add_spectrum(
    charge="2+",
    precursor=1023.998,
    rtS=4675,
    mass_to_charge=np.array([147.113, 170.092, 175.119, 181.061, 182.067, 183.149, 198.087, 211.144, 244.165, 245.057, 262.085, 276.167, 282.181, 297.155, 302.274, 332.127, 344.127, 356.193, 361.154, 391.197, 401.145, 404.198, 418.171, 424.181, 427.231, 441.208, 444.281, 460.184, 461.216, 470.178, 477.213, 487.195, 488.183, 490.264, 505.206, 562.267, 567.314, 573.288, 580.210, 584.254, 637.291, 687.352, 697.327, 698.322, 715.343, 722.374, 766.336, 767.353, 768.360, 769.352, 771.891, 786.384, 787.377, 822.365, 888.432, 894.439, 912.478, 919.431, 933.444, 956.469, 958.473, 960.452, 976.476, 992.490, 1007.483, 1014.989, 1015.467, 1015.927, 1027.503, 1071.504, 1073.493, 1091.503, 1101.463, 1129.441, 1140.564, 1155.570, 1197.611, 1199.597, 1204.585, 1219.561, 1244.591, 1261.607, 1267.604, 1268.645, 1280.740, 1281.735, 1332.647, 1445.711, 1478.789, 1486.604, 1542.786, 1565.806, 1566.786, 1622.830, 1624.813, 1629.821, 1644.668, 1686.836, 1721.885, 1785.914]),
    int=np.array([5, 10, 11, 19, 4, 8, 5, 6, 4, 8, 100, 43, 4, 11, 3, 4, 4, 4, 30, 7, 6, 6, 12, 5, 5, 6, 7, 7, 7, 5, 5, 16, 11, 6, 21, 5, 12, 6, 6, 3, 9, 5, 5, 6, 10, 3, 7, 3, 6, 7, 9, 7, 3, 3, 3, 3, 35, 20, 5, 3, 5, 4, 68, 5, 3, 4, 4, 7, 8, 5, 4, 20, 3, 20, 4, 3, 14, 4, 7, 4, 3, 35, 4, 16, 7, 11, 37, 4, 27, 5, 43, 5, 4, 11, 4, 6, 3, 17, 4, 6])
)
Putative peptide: NM[Oxidation]VGSPIAGLDPLEM[Oxidation]VDTR, probability 0.99
PTMs: oxidation on M2 and oxidation on M15; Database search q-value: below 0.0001; Protein match: Ferredoxin--nitrite reductase, chloroplastic (Esi_0003_0129, D7FVZ4); Location: 258-276; Organism: Ectocarpus siliculosus; Residues whose order the peaks leave open: N1-M2, P12-L13
What each peak is: [(175.119, "y1"), (183.149, "int PI-CO"), (198.087, "b2-CH4SO"), (211.144, "int PI"), (245.057, "b2-NH3"), (262.085, "b2"), (276.167, "y2"), (282.181, "int PIA"), (297.155, "b3-CH4SO"), (344.127, "b3-NH3"), (361.154, "b3"), (391.197, "y3"), (401.145, "b4-NH3"), (418.171, "b4"), (441.208, "b5-CH4SO"), (477.213, "a5"), (487.195, "b5-H2O"), (488.183, "b5-NH3"), (490.264, "y4"), (505.206, "b5"), (567.314, "int PIAGLD"), (584.254, "b6-H2O"), (637.291, "y5"), (687.352, "a7"), (697.327, "b7-H2O"), (698.322, "b7-NH3"), (715.343, "b7"), (766.336, "y6"), (768.360, "b8-H2O"), (769.352, "b8-NH3"), (771.891, "y14++"), (786.384, "b8"), (912.478, "y8-CH4SO"), (956.469, "b10"), (958.473, "y8-H2O"), (976.476, "y8"), (1014.989, "p-H2O++"), (1015.467, "p-NH3++"), (1027.503, "y9-CH4SO"), (1071.504, "b11"), (1073.493, "y9-H2O"), (1091.503, "y9"), (1197.611, "y11-CH4SO"), (1204.585, "y10"), (1244.591, "y11-NH3"), (1261.607, "y11"), (1268.645, "y12-CH4SO"), (1332.647, "y12"), (1445.711, "y13"), (1478.789, "y14-CH4SO"), (1542.786, "y14"), (1565.806, "y15-CH4SO"), (1622.830, "y16-CH4SO"), (1629.821, "y15"), (1686.836, "y16"), (1785.914, "y17")]

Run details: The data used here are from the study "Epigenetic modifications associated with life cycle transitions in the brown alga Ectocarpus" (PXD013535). The sample was prepared from Ectocarpus siliculosus. The sample: strain: Ec32; material: histones from isolated nuclei; extract: acid-extracted histones, SDS-PAGE gel band, protease digest. The peptides result from digestion with trypsin. The instrument was Q Exactive HF-X, and the fragmentation method was HCD.